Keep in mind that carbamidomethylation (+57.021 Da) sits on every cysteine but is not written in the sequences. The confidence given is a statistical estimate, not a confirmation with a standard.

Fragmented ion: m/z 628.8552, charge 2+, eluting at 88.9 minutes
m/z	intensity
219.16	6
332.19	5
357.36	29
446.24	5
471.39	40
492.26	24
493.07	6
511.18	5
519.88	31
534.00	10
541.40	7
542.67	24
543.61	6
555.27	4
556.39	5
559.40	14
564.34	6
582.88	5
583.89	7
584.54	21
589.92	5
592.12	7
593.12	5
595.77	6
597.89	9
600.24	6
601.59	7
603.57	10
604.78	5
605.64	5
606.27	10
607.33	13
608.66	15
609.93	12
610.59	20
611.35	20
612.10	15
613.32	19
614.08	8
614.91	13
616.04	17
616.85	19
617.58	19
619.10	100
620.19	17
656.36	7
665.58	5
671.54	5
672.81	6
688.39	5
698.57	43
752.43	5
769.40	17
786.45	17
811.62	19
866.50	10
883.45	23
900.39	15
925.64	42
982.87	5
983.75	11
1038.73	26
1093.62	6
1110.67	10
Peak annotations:
  219.16 b2
  332.19 b3
  357.36 y3
  446.24 b4
  471.39 y4
  519.88 y9^2
  541.40 b5-H2O
  559.40 b5
  584.54 y5
  656.36 b6-NH3
  698.57 y6
  769.40 b7-NH3
  786.45 b7
  811.62 y7
  883.45 b8-NH3
  925.64 y8
  1038.73 y9
  1093.62 b10-NH3
  1110.67 b10
Interpretation: SMINLNLNPLK, probability 99%
Chemical formula: C55H97N15O16S
Error: +0.0 ppm
Backbone bonds with an ion: 8 of 10
Source protein: Elongator complex protein 6 (ELP6, Q04868)
Taxon: Saccharomyces cerevisiae
Order taken from the database: S1-M2, P9-L10

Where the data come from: Species of origin: Saccharomyces cerevisiae. For digestion, trypsin was used. MS instrument: LTQ Orbitrap. MS2 resolution: low (0.5 m/z tolerance).